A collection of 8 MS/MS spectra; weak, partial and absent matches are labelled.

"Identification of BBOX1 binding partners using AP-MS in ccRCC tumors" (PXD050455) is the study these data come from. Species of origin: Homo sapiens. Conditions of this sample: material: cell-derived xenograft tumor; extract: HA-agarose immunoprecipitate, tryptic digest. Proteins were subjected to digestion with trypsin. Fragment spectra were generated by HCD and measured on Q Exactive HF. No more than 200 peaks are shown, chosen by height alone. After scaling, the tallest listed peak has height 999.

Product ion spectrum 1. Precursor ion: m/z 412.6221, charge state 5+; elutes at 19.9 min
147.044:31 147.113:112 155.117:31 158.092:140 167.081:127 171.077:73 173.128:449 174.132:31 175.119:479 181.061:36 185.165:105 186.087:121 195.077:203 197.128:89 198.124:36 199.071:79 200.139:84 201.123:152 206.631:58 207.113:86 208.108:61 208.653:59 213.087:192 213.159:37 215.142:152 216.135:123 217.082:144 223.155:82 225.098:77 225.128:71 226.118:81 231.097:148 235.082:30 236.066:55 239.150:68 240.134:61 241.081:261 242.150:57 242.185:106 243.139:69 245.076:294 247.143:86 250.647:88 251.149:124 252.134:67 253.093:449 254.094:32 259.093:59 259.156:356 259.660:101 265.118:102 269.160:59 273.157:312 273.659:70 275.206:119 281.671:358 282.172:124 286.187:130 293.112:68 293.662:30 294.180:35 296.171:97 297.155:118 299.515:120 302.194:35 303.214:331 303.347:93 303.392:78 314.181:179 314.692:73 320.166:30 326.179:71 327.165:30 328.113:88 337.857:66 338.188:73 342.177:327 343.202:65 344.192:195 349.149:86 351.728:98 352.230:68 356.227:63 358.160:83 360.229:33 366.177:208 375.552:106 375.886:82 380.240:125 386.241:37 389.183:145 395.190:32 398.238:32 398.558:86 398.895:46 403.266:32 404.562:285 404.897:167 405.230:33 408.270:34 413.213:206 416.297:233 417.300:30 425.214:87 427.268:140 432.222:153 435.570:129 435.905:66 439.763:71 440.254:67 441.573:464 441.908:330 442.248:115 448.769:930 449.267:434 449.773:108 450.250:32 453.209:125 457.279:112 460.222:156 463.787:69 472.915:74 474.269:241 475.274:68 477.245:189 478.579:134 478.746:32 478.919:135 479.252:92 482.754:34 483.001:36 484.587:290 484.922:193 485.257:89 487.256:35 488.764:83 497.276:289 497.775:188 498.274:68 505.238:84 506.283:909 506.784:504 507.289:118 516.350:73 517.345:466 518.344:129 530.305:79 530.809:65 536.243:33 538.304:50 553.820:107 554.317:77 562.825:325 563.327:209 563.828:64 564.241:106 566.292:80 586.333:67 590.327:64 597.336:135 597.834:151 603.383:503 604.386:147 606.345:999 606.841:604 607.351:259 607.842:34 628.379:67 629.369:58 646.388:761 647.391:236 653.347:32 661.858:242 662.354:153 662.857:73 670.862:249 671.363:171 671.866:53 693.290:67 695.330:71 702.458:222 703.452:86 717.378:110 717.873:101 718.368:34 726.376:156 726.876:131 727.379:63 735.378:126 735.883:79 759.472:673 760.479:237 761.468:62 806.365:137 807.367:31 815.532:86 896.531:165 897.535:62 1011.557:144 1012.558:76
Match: VK(me)NAYEESLDHLETLKR
Confidence: 0.85
Lower-ranked matches: none in contention
Assigned peaks: 158.092 (y1-NH3), 173.128 (int SL-CO), 174.132 (int SL-CO isotope), 175.119 (y1), 186.087 (int NA), 199.071 (int ES-H2O), 200.139 (y3-NH3++), 201.123 (int SL), 208.653 (y3++), 213.087 (int ET-H2O), 216.135 (y5+++), 217.082 (int ES), 223.155 (int HL-CO), 225.098 (int DH-CO), 231.097 (int ET), 241.081 (int EE-H2O), 242.185 (b2), 251.149 (int HL), 253.093 (int DH), 254.094 (int DH isotope), 259.093 (int EE), 265.118 (int YE-CO), 286.187 (y2-NH3), 293.112 (int YE), 299.515 (y7+++), 303.214 (y2), 314.692 (y5-H2O++), 337.857 (y8+++), 338.188 (y8+++ isotope), 349.149 (int NAY), 356.227 (b3), 366.177 (int LDH), 375.552 (y9+++), 375.886 (y9+++ isotope), 380.240 (y6++), 404.562 (y10+++), 404.897 (y10+++ isotope), 405.230 (y10+++ 2nd isotope), 416.297 (y3), 417.300 (y3 isotope), 427.268 (b4), 439.763 (y7-H2O++), 440.254 (y7-NH3++), 448.769 (y7++), 449.267 (y7++ isotope), 453.209 (int SLDH), 497.276 (y8-H2O++), 497.775 (y8-H2O++ isotope), 498.274 (y8-H2O++ 2nd isotope), 506.283 (y8++), 506.784 (y8++ isotope), 507.289 (y8++ 2nd isotope), 517.345 (y4), 518.344 (y4 isotope), 553.820 (y9-H2O++), 554.317 (y9-H2O++ isotope), 562.825 (y9++), 563.327 (y9++ isotope), 563.828 (y9++ 2nd isotope), 590.327 (b5), 597.336 (y10-H2O++), 597.834 (y10-H2O++ isotope), 606.345 (y10++), 606.841 (y10++ isotope), 628.379 (y5-H2O), 646.388 (y5), 647.391 (y5 isotope), 661.858 (y11-H2O++), 662.354 (y11-H2O++ isotope), 662.857 (y11-H2O++ 2nd isotope), 670.862 (y11++), 671.363 (y11++ isotope), 671.866 (y11++ 2nd isotope), 726.376 (y12-H2O++), 726.876 (y12-H2O++ isotope), 727.379 (y12-H2O++ 2nd isotope), 735.378 (y12++), 735.883 (y12++ isotope), 759.472 (y6), 760.479 (y6 isotope), 896.531 (y7), 897.535 (y7 isotope), 1011.557 (y8), 1012.558 (y8 isotope)

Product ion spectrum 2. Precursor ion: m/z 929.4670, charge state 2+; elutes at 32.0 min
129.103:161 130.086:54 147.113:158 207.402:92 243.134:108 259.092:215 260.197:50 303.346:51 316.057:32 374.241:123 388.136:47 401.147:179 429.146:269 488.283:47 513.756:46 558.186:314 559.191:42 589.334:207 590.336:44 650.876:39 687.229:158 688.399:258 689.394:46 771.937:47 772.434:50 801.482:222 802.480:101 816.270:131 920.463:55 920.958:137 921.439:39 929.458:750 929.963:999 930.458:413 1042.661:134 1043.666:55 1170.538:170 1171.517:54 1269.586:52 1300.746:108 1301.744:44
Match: C(pyrocam)GDLEEELKIVTNNLK
Confidence: 0.70
Lower-ranked matches: none in contention
Assigned peaks: 129.103 (y1-H2O), 130.086 (y1-NH3), 147.113 (y1), 243.134 (int LE), 259.092 (int EE), 260.197 (y2), 316.057 (b3), 374.241 (y3), 388.136 (int EEE), 401.147 (a4), 429.146 (b4), 488.283 (y4), 558.186 (b5), 559.191 (b5 isotope), 589.334 (y5), 590.336 (y5 isotope), 650.876 (y11++), 687.229 (b6), 688.399 (y6), 771.937 (y13++), 772.434 (y13++ isotope), 801.482 (y7), 802.480 (y7 isotope), 816.270 (b7), 920.463 (prec-H2O++), 920.958 (prec-NH3++), 1042.661 (y9), 1043.666 (y9 isotope), 1170.538 (b10), 1300.746 (y11), 1301.744 (y11 isotope)

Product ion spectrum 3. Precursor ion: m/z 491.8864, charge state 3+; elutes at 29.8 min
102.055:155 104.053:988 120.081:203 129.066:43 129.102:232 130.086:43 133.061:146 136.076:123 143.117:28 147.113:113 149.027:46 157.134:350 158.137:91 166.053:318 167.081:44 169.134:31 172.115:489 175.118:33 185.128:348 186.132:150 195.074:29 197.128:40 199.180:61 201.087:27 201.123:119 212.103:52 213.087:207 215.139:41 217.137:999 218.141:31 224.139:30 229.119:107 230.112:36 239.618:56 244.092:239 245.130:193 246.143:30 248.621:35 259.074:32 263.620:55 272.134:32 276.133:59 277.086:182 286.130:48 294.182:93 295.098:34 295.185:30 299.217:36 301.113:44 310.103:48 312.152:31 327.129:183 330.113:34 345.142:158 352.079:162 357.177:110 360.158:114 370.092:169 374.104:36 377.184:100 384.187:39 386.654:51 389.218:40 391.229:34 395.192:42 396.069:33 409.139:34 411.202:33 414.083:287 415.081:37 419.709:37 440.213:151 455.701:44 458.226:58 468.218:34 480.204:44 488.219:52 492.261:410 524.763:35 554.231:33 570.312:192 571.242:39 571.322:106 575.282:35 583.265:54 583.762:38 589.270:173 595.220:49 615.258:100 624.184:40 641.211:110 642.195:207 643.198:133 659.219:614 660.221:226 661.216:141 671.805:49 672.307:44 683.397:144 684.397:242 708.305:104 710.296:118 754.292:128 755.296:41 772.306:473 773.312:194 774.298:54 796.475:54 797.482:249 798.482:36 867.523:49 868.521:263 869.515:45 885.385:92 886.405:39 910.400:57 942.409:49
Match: MLDQTLLDLNEM plus a potassium ion in place of a proton (+37.956 Da), site not determined
Confidence: 0.90
Lower-ranked matches: none in contention
Assigned peaks: 102.055 (immonium E), 104.053 (immonium M), 217.137 (a2), 218.141 (a2 isotope), 245.130 (b2), 345.142 (int DQT), 357.177 (int LDQ), 360.158 (b3), 458.226 (int LDQT), 488.219 (b4), 589.270 (b5), 641.211 (y5-H2O), 642.195 (y5-NH3), 643.198 (y5-NH3 isotope), 659.219 (y5), 660.221 (y5 isotope), 754.292 (y6-H2O), 755.296 (y6-H2O isotope), 772.306 (y6), 773.312 (y6 isotope), 885.385 (y7)

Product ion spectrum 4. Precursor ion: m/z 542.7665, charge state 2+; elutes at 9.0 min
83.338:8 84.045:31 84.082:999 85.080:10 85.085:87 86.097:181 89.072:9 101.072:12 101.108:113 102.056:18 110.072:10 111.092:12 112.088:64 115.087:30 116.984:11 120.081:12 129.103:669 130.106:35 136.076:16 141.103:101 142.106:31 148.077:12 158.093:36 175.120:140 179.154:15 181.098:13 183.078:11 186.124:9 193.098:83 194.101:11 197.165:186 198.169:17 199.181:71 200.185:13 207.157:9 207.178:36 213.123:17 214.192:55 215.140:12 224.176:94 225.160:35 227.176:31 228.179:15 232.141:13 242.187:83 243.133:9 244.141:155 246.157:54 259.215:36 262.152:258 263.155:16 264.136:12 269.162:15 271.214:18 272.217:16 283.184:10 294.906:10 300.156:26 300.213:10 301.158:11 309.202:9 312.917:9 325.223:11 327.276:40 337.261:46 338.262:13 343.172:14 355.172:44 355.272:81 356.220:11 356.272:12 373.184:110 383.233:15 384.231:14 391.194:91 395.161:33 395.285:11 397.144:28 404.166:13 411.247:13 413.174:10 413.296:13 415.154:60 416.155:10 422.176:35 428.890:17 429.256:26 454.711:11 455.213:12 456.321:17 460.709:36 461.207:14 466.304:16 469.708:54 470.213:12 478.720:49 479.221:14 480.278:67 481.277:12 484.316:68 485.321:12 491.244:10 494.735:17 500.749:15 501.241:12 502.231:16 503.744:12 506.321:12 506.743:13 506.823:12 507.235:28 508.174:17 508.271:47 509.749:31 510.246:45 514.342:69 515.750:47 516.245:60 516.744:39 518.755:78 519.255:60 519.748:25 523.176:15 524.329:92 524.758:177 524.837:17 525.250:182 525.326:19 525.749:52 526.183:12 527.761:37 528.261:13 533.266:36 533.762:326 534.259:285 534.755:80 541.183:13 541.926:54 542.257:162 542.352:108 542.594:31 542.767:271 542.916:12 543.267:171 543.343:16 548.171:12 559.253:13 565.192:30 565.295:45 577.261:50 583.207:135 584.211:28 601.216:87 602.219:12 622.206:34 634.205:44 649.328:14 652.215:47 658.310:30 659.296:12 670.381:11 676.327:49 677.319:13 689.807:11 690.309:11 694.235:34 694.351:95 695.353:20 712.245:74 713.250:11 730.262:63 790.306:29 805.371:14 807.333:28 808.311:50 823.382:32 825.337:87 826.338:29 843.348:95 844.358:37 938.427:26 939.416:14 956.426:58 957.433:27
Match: KLLEGEESR with an aluminium ion in place of three protons (+23.958 Da) (unlocalised)
Confidence: 0.90
Lower-ranked matches: none in contention
Assigned peaks: 84.045 (immonium E-H2O), 84.082 (immonium K-NH3), 85.085 (immonium K-NH3 isotope), 86.097 (immonium L/I), 101.108 (a1), 102.056 (immonium E), 112.088 (immonium R-NH3), 158.093 (y1-NH3), 175.120 (y1), 214.192 (a2), 224.176 (b2-H2O), 225.160 (b2-NH3), 242.187 (b2), 244.141 (y2-H2O), 262.152 (y2), 263.155 (y2 isotope), 327.276 (a3), 337.261 (b3-H2O), 338.262 (b3-H2O isotope), 355.272 (b3), 356.272 (b3 isotope), 373.184 (y3-H2O), 391.194 (y3), 413.174 (y7-H2O++), 422.176 (y7++), 478.720 (y8++), 479.221 (y8++ isotope), 480.278 (a4), 481.277 (a4 isotope), 491.244 (b4-NH3), 502.231 (y4-H2O), 508.271 (b4), 533.762 (prec-H2O++), 534.259 (prec-H2O++ isotope), 534.755 (prec-H2O++ 2nd isotope), 542.767 (prec++), 543.267 (prec++ isotope), 559.253 (y5-H2O), 565.295 (b5), 577.261 (y5), 676.327 (b6-H2O), 712.245 (y6-H2O), 713.250 (y6-H2O isotope), 730.262 (y6), 805.371 (b7-H2O), 823.382 (b7), 825.337 (y7-H2O), 826.338 (y7-H2O isotope), 843.348 (y7), 844.358 (y7 isotope), 938.427 (y8-H2O), 956.426 (y8), 957.433 (y8 isotope)

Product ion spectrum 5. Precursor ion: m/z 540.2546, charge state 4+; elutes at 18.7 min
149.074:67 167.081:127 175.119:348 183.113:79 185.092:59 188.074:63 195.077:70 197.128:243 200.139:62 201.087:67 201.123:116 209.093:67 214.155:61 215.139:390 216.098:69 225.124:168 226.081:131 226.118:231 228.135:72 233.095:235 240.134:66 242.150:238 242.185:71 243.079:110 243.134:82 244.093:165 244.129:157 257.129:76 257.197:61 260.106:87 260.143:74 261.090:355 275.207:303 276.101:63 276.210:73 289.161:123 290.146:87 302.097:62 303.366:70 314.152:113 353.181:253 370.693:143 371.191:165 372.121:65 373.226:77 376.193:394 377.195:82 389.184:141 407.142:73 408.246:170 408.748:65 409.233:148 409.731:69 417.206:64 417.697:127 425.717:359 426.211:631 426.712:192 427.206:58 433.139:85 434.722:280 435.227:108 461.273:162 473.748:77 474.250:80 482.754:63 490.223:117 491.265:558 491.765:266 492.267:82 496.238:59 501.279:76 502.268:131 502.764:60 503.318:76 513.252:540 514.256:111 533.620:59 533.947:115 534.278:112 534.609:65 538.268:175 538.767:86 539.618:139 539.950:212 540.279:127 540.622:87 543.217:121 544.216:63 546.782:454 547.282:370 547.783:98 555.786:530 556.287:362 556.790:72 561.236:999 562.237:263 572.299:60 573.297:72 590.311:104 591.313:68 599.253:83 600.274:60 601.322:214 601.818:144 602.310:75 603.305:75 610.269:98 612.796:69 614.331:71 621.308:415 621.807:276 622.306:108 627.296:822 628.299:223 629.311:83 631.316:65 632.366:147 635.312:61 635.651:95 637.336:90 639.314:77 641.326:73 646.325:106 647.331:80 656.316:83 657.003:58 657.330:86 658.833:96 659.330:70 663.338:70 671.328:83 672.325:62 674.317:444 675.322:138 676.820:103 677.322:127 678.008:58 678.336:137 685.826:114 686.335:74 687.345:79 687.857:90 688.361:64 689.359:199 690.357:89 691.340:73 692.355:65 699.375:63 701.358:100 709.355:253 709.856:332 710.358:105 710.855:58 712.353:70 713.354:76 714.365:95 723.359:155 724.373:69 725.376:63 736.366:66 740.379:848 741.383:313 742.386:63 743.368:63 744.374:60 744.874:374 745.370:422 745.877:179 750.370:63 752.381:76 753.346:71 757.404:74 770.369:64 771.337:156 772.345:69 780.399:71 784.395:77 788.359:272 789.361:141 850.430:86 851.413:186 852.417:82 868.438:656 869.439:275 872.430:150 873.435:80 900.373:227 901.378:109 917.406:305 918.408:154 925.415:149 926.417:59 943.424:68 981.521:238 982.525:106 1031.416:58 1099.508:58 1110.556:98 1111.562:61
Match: KMEGDLNEMEIQLNH(ox)ANR
Confidence: 0.40
Lower-ranked matches: none in contention
Assigned peaks: 175.119 (y1), 200.139 (int LN-CO), 214.155 (int IQ-CO), 215.139 (int EI-CO), 216.098 (int NE-CO), 225.124 (int EI-H2O), 226.081 (int NE-H2O), 228.135 (int LN), 233.095 (int ME-CO), 242.150 (int IQ), 243.079 (int ME-H2O), 243.134 (int EI), 244.093 (int NE), 257.129 (y4++), 260.143 (b2), 261.090 (int ME), 289.161 (y2), 302.097 (int EGD), 314.152 (y5++), 353.181 (int EIQ-H2O), 370.693 (y6++), 371.191 (int EIQ), 389.184 (b3), 426.211 (y7-NH3++), 426.712 (y7-NH3++ isotope), 433.139 (int MEGD), 434.722 (y7++), 435.227 (y7++ isotope), 482.754 (y8-NH3++), 491.265 (y8++), 491.765 (y8++ isotope), 492.267 (y8++ 2nd isotope), 513.252 (y4), 514.256 (y4 isotope), 543.217 (b5-H2O), 544.216 (b5-H2O isotope), 546.782 (y9-H2O++), 547.282 (y9-H2O++ isotope), 547.783 (y9-H2O++ 2nd isotope), 555.786 (y9++), 556.287 (y9++ isotope), 556.790 (y9++ 2nd isotope), 561.236 (b5), 562.237 (b5 isotope), 600.274 (b15+++), 610.269 (y5-NH3), 612.796 (y10-NH3++), 621.308 (y10++), 621.807 (y10++ isotope), 622.306 (y10++ 2nd isotope), 627.296 (y5), 628.299 (y5 isotope), 646.325 (a6), 647.331 (a6 isotope), 674.317 (b6), 675.322 (b6 isotope), 676.820 (y11-H2O++), 677.322 (y11-H2O++ isotope), 685.826 (y11++), 723.359 (y6-NH3), 740.379 (y6), 741.383 (y6 isotope), 742.386 (y6 2nd isotope), 771.337 (b7-NH3), 772.345 (b7-NH3 isotope), 788.359 (b7), 789.361 (b7 isotope), 851.413 (y7-NH3), 852.417 (y7-NH3 isotope), 868.438 (y7), 869.439 (y7 isotope), 900.373 (b8-NH3), 901.378 (b8-NH3 isotope), 917.406 (b8), 918.408 (b8 isotope), 981.521 (y8), 982.525 (y8 isotope), 1031.416 (b9-NH3), 1110.556 (y9), 1111.562 (y9 isotope)

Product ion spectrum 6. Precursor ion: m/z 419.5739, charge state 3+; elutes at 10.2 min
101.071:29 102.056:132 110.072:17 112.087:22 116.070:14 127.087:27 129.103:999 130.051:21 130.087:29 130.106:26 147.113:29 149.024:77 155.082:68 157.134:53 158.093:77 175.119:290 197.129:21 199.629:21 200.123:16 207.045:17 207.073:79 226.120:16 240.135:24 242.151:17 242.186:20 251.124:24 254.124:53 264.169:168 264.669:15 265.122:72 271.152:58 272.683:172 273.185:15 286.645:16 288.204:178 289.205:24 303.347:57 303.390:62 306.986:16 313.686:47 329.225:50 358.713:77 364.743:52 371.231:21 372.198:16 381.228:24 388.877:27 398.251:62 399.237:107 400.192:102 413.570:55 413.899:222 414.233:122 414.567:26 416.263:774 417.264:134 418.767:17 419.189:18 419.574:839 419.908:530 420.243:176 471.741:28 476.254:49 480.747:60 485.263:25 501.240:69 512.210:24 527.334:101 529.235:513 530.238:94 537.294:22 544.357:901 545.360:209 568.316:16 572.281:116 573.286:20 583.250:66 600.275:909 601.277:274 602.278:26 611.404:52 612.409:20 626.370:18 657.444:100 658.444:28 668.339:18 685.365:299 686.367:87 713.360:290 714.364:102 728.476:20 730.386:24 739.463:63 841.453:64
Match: (cam)-GREEAIKQLR
Confidence: 0.75
Lower-ranked matches: none in contention
Assigned peaks: 101.071 (immonium Q), 102.056 (immonium E), 112.087 (immonium R-NH3), 158.093 (y1-NH3), 175.119 (y1), 200.123 (y3-NH3++), 242.151 (int QL), 242.186 (int IK), 254.124 (b2-NH3), 264.169 (y4-NH3++), 264.669 (y4-NH3++ isotope), 265.122 (b4++), 271.152 (b2), 272.683 (y4++), 273.185 (y4++ isotope), 288.204 (y2), 289.205 (y2 isotope), 329.225 (y5++), 364.743 (y6++), 372.198 (a3), 398.251 (y3-H2O), 399.237 (y3-NH3), 400.192 (b3), 413.570 (prec-H2O+++), 413.899 (prec-NH3+++), 414.233 (prec-NH3+++ isotope), 414.567 (prec-NH3+++ 2nd isotope), 416.263 (y3), 417.264 (y3 isotope), 419.574 (prec+++), 419.908 (prec+++ isotope), 420.243 (prec+++ 2nd isotope), 476.254 (b8-H2O++), 485.263 (b8++), 501.240 (a4), 512.210 (b4-NH3), 527.334 (y4-NH3), 529.235 (b4), 530.238 (b4 isotope), 544.357 (y4), 545.360 (y4 isotope), 572.281 (a5), 573.286 (a5 isotope), 583.250 (b5-NH3), 600.275 (b5), 601.277 (b5 isotope), 602.278 (b5 2nd isotope), 657.444 (y5), 658.444 (y5 isotope), 685.365 (a6), 686.367 (a6 isotope), 713.360 (b6), 714.364 (b6 isotope), 728.476 (y6), 841.453 (b7)

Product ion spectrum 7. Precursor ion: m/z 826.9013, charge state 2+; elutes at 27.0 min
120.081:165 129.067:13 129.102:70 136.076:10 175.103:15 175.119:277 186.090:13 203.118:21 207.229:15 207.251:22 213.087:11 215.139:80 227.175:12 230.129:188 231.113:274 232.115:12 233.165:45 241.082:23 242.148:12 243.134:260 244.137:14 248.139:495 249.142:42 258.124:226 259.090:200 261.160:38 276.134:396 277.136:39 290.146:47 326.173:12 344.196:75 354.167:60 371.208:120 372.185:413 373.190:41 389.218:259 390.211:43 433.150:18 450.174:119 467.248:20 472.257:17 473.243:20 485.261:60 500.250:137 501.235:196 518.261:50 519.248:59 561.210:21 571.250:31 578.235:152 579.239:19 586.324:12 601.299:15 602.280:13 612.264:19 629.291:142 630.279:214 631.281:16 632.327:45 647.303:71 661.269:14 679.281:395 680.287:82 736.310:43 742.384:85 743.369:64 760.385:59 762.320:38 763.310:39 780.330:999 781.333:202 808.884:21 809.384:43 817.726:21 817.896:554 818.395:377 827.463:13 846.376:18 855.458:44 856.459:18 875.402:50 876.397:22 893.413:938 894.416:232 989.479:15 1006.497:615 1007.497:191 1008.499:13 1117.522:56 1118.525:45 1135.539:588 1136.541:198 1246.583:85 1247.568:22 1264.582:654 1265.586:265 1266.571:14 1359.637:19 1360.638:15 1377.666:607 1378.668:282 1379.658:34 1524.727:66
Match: QFLEEAMTNANKEK
Confidence: 0.90
Lower-ranked matches: none in contention
Assigned peaks: 120.081 (immonium F), 129.102 (y1-H2O), 215.139 (int LE-CO), 233.165 (int FL-CO), 241.082 (int EE-H2O), 243.134 (int LE), 244.137 (int LE isotope), 248.139 (a2), 249.142 (a2 isotope), 258.124 (b2-H2O), 259.090 (int EE), 261.160 (int FL), 276.134 (b2), 277.136 (b2 isotope), 371.208 (b3-H2O), 372.185 (int NKE), 373.190 (int NKE isotope), 389.218 (b3), 500.250 (b4-H2O), 501.235 (b4-NH3), 518.261 (b4), 519.248 (int FLEE), 629.291 (b5-H2O), 630.279 (b5-NH3), 631.281 (b5-NH3 isotope), 647.303 (b5), 817.896 (prec-H2O++), 818.395 (prec-H2O++ isotope), 989.479 (y9-NH3), 1006.497 (y9), 1007.497 (y9 isotope), 1008.499 (y9 2nd isotope), 1117.522 (y10-H2O), 1118.525 (y10-H2O isotope), 1135.539 (y10), 1136.541 (y10 isotope), 1264.582 (y11), 1265.586 (y11 isotope), 1359.637 (b12-H2O), 1360.638 (b12-H2O isotope), 1524.727 (y13)

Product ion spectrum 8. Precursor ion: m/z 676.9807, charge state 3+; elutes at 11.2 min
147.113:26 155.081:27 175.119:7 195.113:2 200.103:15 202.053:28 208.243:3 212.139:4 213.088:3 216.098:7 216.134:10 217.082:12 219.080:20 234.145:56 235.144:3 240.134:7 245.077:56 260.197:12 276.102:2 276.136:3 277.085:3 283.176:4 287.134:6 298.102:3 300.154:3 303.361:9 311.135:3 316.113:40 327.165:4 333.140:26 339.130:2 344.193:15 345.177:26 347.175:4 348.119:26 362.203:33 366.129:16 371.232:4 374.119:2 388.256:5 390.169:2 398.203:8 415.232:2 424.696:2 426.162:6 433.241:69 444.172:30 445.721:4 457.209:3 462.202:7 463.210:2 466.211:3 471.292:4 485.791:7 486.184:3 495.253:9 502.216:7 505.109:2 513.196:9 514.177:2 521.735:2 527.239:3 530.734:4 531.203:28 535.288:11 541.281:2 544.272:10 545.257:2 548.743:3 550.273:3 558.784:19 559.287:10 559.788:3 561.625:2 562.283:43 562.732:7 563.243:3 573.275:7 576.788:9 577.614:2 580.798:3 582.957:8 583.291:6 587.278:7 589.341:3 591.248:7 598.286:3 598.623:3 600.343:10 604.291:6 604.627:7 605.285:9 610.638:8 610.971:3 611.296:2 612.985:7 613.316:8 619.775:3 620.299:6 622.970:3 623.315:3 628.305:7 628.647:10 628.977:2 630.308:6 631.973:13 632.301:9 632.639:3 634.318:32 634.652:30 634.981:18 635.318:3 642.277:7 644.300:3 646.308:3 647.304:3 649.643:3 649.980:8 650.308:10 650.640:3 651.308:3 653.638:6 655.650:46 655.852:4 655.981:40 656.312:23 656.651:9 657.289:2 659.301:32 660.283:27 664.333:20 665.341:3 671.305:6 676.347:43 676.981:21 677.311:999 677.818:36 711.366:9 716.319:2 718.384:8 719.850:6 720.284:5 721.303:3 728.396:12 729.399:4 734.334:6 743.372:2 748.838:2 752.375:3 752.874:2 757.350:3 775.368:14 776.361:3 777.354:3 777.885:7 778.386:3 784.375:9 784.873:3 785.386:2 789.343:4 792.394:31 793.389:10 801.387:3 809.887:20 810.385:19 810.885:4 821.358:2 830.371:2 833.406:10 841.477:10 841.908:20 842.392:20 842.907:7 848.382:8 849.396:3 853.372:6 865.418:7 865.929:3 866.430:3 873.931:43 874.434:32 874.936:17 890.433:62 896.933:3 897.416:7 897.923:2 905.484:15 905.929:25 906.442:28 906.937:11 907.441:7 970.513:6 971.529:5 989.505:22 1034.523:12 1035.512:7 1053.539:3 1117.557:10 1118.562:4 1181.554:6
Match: AMKDEEKM(diox)ELQEM(ox)QLK
Confidence: 0.20
Lower-ranked matches: AM(ox)KDEEKMELQEM(diox)QLK [0.10]
Assigned peaks (top candidate): 147.113 (y1), 260.197 (y2), 371.232 (y3-NH3), 388.256 (y3), 471.292 (y4-CH4SO), 535.288 (y4), 562.732 (b9++), 647.304 (y5-NH3), 655.650 (prec-CH4SO+++), 655.981 (prec-CH4SO+++ isotope), 656.312 (prec-CH4SO+++ 2nd isotope), 656.651 (prec-CH4SO+++ 3rd isotope), 664.333 (y5), 665.341 (y5 isotope), 671.305 (prec-NH3+++), 676.981 (prec+++), 728.396 (y6-CH4SO), 729.399 (y6-CH4SO isotope), 775.368 (y6-NH3), 792.394 (y6), 821.358 (b13++), 841.477 (y7-CH4SO), 905.484 (y7), 1034.523 (y8)